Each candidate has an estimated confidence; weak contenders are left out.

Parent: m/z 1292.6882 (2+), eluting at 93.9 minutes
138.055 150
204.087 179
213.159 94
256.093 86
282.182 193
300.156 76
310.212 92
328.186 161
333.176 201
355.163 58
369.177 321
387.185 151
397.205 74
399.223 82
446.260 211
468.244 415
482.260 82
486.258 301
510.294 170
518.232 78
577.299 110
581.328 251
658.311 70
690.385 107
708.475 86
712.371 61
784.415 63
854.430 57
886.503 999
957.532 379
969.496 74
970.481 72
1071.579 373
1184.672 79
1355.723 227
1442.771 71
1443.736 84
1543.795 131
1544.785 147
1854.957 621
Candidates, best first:
  VIDASIMPTITSGNINAPVIMIGEK [0.99]
PTMs: none; Elemental formula: C113H194N28O36S2; Calculated mass: 2583.3652 Da; Mass error: -1.3 ppm; Explained intensity: 63%; Bond coverage: 15 of 24; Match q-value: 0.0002; Source protein: Glucose dehydrogenase [FAD, quinone] (LOC552457, A0A7M7GSU0); Protein positions: 584-608; Organism: Apis mellifera; Precursor neutral mass: 2583.362 Da
Fragment matches: 213.159 -> b_2, 300.156 -> int(IDA), 310.212 -> int(PVI), 328.186 -> b_3, 333.176 -> y_3, 387.185 -> int(IDAS), 399.223 -> b_4, 446.260 -> y_4, 468.244 -> b_5-H2O, 486.258 -> b_5, 577.299 -> y_5, 581.328 -> b_6-H2O, 690.385 -> y_6, 712.371 -> b_7-H2O, 886.503 -> y_8, 957.532 -> y_9, 1071.579 -> y_10, 1184.672 -> y_11, 1355.723 -> y_13, 1442.771 -> y_14, 1543.795 -> y_15

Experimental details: The biological source of the sample is Apis mellifera. Digestion of the proteins employed trypsin. Instrument: Q Exactive.